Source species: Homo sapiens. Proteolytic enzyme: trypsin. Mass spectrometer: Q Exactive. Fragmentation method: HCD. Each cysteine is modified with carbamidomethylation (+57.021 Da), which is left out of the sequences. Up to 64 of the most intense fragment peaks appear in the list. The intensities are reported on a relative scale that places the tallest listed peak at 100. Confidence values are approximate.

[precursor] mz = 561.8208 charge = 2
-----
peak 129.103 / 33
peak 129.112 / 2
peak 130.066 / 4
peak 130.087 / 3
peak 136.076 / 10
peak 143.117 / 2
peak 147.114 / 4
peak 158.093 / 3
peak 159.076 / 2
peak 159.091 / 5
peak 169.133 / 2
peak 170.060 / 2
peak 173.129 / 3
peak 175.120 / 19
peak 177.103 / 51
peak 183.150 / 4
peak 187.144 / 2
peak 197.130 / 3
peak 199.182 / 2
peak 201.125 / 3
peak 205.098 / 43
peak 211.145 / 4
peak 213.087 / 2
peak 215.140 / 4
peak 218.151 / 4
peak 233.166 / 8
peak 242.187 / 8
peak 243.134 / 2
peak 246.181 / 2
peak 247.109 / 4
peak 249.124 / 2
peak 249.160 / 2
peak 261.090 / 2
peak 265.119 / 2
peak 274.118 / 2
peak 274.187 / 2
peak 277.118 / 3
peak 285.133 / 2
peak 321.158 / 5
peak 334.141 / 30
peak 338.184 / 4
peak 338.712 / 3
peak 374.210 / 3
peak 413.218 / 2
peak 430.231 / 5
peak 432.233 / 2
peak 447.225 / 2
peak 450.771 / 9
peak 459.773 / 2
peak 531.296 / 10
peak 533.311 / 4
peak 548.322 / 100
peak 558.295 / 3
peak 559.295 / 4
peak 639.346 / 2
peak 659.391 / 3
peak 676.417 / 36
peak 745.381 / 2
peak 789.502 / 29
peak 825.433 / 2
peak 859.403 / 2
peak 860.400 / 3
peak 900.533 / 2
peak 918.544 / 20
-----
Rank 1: GFELKPLYR (prob. 0.99)
Formula: C54H83N13O13; Calculated mass: 1121.6233 Da; Matched intensity: 77%; Cleavages seen: 7 of 8; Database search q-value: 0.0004; From protein: Gap junction alpha-3 protein (GJA3, Q9Y6H8); Protein's organism: Homo sapiens; Precursor neutral mass: 1121.627 Da; Order not fixed by the main ion series: P6-L7
Peak labels: y1 at 175.120, y2 at 338.184, y4 at 548.322, y5 at 676.417, y5++ at 338.712, y6 at 789.502, y7 at 918.544, y7++ at 459.773, y8++ at 533.311, b2 at 205.098, b3 at 334.141, b4 at 447.225, y1-NH3 at 158.093, y2-NH3 at 321.158, y4-NH3 at 531.296, y5-NH3 at 659.391, y7-H2O at 900.533, y7-H2O++ at 450.771, b5-NH3 at 558.295, a2 at 177.103, PL-CO internal at 183.150, PL internal at 211.145, EL-CO internal at 215.140, LK internal at 242.187, EL internal at 243.134, FE-CO internal at 249.124, FE internal at 277.118, PLY internal at 374.210, immonium R at 129.112, immonium Y at 136.076